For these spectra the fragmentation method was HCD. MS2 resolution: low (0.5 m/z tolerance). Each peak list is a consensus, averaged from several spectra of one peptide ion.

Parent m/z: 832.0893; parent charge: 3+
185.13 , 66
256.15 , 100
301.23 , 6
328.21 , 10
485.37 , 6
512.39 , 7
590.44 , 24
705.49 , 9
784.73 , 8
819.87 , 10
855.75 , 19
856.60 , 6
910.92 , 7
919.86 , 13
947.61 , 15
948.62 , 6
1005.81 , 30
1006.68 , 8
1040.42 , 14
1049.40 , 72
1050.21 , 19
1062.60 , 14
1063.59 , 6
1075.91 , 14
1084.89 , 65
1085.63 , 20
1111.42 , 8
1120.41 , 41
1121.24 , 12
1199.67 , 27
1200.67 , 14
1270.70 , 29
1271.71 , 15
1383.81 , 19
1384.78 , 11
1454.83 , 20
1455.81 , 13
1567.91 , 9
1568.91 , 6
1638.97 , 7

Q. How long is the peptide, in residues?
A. It has 25 residues.

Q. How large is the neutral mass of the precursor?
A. 2493.246 Da = 3 × (m/z − 1.00728).

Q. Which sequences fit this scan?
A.
* [Acetyl]-AAAAASATQAALALAHDLEDASERK	0.99

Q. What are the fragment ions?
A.
590.44,y(5)+
705.49,y(6)+
947.61,y(8)+
1062.60,y(9)+
1199.67,y(10)+
1270.70,y(11)+
1383.81,y(12)+
1454.83,y(13)+
1567.91,y(14)+
784.73,y(14)++
1638.97,y(15)+
819.87,y(15)++
855.75,y(16)++
919.86,y(17)++
1005.81,y(19)++
1049.40,y(20)++
1084.89,y(21)++
1120.41,y(22)++
185.13,b(2)+
256.15,b(3)+
485.37,b(6)+
1075.91,y(21)-H2O++
948.62,y(8)+ 13C
1063.59,y(9)+ 13C
1200.67,y(10)+ 13C
1271.71,y(11)+ 13C
1384.78,y(12)+ 13C
1455.81,y(13)+ 13C
1568.91,y(14)+ 13C

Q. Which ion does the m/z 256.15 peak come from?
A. The peak at m/z 256.15 is b(3)+: the first 3 residues (AAA), charge 1+.

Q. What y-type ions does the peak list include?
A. y5, y6, y8, y9, y10, y11, y12, y13, y14, y15, y16, y17, y19, y20, y21 and y22.

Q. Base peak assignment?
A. The ion observed at m/z 256.15 is b(3)+. It represents the first 3 residues (AAA), charge 1+.